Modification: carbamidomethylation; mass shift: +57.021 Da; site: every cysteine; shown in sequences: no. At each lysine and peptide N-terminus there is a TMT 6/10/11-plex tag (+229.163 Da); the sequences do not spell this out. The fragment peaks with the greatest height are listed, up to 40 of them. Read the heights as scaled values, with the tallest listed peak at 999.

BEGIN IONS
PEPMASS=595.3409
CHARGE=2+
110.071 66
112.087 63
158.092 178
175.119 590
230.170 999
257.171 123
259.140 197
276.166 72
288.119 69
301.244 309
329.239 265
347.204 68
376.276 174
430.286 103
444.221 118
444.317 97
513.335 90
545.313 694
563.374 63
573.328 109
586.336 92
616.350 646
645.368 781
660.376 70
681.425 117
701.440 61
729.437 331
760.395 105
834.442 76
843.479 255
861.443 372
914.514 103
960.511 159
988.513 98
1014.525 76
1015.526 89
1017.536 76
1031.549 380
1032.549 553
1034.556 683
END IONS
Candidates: {"VTDALNATR": "99%"}
Elemental formula: C47[13C]4H89N14[15N]O17; Theoretical neutral mass: 1188.6665 Da; Precursor error: +0.6 ppm; Matched intensity: 68%; Bonds covered: 8 of 8; Protein match: 60 kDa heat shock protein, mitochondrial (Hspd1, P63039); Position in protein: 421-429; Order not shown by the fragments: none
Peak annotations:
112.087 Imm-R-NH3
158.092 y(1)-NH3
175.119 y(1)
230.170 tag ion
259.140 y(2)-NH3
276.166 y(2)
288.119 int(TDA)
301.244 a(1)
329.239 b(1)
347.204 y(3)
430.286 b(2)
444.221 y(4)-NH3
545.313 b(3)
586.336 precursor-H2O 2+
616.350 b(4)
645.368 y(6)
701.440 a(5)
729.437 b(5)
760.395 y(7)
843.479 b(6)
861.443 y(8)
914.514 b(7)

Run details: Species: Rattus norvegicus. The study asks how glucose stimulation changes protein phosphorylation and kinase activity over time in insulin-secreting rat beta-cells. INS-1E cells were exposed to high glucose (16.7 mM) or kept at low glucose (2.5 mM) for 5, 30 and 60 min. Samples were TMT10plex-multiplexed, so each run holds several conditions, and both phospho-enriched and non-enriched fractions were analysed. Sample conditions: strain: INS-1E; material: cell lysate; medium: Krebs-Ringer bicarbonate HEPES buffer; multiplexed conditions: high glucose 16.7 mM and low glucose 2.5 mM at 5, 30 and 60 min. Peptides were produced with trypsin as the protease. Acquisition instrument: LTQ Orbitrap Elite.